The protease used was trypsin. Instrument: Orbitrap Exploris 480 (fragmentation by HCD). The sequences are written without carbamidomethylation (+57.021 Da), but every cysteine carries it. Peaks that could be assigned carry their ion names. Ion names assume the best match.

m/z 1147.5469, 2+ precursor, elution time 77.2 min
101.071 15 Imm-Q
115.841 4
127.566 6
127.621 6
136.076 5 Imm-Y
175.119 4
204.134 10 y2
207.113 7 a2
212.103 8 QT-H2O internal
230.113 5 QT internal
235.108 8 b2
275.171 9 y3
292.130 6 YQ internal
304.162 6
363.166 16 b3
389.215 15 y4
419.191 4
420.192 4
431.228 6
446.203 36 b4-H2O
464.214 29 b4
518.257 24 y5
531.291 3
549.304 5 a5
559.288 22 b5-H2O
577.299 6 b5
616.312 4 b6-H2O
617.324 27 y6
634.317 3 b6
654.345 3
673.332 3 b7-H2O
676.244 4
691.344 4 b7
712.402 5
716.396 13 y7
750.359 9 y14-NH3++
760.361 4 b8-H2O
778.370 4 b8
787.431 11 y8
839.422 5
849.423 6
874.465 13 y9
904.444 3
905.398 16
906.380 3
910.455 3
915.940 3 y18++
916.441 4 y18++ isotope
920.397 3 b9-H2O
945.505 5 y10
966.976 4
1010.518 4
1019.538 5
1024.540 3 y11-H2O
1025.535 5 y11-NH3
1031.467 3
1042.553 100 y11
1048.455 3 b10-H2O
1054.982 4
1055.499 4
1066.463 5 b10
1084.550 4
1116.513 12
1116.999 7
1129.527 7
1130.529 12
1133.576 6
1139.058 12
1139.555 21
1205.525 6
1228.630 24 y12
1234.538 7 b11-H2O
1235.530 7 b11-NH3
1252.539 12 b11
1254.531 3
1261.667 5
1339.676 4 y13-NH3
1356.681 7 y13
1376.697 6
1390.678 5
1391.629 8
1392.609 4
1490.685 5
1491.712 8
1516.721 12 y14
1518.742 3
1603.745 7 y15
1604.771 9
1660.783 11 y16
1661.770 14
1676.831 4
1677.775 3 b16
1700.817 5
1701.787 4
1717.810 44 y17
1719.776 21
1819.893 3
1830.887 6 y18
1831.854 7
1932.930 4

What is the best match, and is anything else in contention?
AYQTIGGSCQWPASAVVENAGK (99%)
Probably mixed in: ADFGDLSVVSVYHPSGTSGDER/2 at m/z 1148.03, with y1 = 175.119, y2 = 304.162, y3 = 419.191, b9 = 904.444, y9 = 905.398, y11 = 1205.525, y14 = 1490.685